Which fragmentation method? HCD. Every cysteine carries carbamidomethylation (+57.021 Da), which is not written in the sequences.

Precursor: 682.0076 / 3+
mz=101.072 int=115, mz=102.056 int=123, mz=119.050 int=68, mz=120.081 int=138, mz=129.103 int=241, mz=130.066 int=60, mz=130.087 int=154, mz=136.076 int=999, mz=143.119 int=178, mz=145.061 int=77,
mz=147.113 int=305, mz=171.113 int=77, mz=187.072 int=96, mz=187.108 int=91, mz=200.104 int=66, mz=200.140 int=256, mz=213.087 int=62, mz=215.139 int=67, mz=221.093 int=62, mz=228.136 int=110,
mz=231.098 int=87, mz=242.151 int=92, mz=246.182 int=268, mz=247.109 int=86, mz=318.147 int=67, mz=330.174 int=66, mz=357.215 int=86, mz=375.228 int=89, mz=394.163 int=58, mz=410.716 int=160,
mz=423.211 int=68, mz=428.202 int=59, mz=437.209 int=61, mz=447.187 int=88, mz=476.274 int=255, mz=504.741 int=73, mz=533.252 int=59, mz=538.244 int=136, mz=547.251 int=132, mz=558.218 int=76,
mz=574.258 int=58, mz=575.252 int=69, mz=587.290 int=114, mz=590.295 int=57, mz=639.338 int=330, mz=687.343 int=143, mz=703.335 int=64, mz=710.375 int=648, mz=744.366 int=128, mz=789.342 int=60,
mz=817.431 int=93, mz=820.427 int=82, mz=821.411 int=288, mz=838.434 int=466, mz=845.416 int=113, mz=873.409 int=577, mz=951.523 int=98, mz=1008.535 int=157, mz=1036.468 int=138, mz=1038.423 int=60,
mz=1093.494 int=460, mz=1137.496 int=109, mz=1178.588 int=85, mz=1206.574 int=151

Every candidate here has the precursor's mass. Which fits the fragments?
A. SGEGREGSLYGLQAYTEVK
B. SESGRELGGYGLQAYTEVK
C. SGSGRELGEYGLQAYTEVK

Result: C, SGSGRELGEYGLQAYTEVK.

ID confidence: almost certain
Annotation: {"y1+ +K": 147.11, "y2+ +V": 246.18, "y3+ +E": 375.23, "y4+ +T": 476.27, "y5+ +Y": 639.34, "y6+ +A": 710.38, "y7+ +Q": 838.43, "y8+ +L": 951.52, "y9+ +G": 1008.54, "b2+ +SG": 145.06, "b6+": 574.26, "b7+ +L": 687.34, "b8+ +G": 744.37, "b9+ +E": 873.41, "b9++": 437.21, "b10+ +Y": 1036.47, "b11+ +G": 1093.49, "b11++": 547.25, "b12+ +L": 1206.57, "b14++ +QA": 703.34, "y1-H2O+": 129.10, "y1-NH3+": 130.09, "y3-H2O+": 357.22, "y7-H2O+": 820.43, "y7-NH3+": 821.41, "y7-H2O++": 410.72, "b9-H2O++": 428.20, "b11-H2O++": 538.24, "a9+": 845.42, "a12+": 1178.59, "int(LG-CO)": 143.12, "int(LG)": 171.11, "int(GE)": 187.07, "int(QA)": 200.10, "int(TE-H2O)": 213.09, "int(YG)": 221.09, "int(TE)": 231.10, "int(LQ)": 242.15, "int(YTE)": 394.16, "Q immonium": 101.07, "E immonium": 102.06, "Y immonium": 136.08}